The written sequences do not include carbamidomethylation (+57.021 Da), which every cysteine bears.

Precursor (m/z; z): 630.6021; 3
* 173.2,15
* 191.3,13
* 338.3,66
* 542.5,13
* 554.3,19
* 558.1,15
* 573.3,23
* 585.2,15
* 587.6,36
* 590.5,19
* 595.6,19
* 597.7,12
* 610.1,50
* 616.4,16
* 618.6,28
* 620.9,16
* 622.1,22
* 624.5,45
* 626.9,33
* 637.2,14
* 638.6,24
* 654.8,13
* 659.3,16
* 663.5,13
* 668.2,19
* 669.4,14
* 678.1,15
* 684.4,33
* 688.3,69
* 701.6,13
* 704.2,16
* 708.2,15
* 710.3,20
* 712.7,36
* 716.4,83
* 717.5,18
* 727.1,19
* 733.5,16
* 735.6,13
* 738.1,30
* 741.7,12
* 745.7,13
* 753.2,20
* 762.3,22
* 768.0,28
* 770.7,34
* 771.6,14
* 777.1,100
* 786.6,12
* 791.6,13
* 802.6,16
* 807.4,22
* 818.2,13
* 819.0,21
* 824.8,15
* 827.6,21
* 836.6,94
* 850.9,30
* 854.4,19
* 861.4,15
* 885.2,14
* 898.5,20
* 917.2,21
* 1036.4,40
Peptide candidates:
* SMMADRDTQHYTDYR	0.99
PTMs: none; Formula: C77H116N24O28S2; Calculated mass: 1888.7832 Da; Share of listed intensity explained: 31%; Bond coverage: 9 of 14; Organism: Pogona vitticeps; Neutral mass: 1888.784 Da; Order not fixed by the main ion series: S1-M2, R6-D7, T8-Q9, T12-D13, Y14-R15
Annotated peaks:
mz,ion
338.3,y2
542.5,y8++
554.3,y4
587.6,b10++
678.1,y10++
735.6,y11++
768.0,b13-H2O++
770.7,y12++
777.1,b13++
807.4,b7
836.6,y13++
854.4,y6
1036.4,b9

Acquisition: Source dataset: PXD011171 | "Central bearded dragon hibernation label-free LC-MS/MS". Source species: Pogona vitticeps. Cleavage enzyme: trypsin. Instrument: Orbitrap Fusion Lumos. The fragment scans are low resolution (about ±0.5 m/z).